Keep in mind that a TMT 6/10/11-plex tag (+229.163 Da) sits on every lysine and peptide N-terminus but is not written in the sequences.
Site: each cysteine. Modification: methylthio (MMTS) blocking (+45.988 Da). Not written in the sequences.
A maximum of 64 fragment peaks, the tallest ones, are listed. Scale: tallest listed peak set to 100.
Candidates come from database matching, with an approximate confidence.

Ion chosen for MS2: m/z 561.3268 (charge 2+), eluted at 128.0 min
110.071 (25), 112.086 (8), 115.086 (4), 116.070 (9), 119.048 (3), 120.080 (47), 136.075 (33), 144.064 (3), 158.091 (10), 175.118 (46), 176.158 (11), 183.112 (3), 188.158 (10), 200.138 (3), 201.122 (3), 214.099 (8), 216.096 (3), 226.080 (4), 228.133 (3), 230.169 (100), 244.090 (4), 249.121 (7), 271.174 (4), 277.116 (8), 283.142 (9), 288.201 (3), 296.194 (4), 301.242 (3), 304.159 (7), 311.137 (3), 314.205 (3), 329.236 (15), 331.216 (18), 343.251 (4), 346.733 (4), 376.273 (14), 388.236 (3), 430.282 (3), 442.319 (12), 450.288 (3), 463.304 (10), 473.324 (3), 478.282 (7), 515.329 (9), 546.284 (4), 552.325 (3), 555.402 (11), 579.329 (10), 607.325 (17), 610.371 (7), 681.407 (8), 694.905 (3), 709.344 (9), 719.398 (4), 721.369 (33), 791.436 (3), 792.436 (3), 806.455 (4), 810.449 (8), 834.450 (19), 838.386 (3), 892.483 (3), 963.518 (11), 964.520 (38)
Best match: TFENIIR (confidence 0.98)
Calculated monoisotopic mass: 1120.6443 Da | Mass error: -4.7 ppm | Intensity explained: 50% | Bond coverage: 6 of 6 | Neutral mass: 1120.639 Da
Peak annotations:
  230.169 cleaved tag
  120.080 immonium F
  175.118 y1
  721.369 b4
  834.450 b5
  331.216 b1
  607.325 b3
  158.091 y1-NH3
  579.329 a3
  515.329 y4
  112.086 immonium R-NH3
  478.282 b2
  271.174 y2-NH3
  806.455 a5
  791.436 y6
  288.201 y2
  450.288 a2
  552.325 prec-H2O²⁺

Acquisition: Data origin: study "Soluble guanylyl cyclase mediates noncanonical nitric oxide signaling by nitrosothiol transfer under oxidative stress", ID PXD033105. Species in the dataset: Mus musculus and Rattus norvegicus. The study asks how soluble guanylyl cyclase (GC1) alpha subunit transfers nitrosothiols to other proteins (transnitrosation) under oxidative stress, including to oxidized thioredoxin 1 and RhoA. Cysteine S-nitrosation targets were identified by TMT-labelled quantitative proteomics with biotin-switch enrichment of modified peptides. The protease used was trypsin. Instrument for these spectra: Q Exactive HF.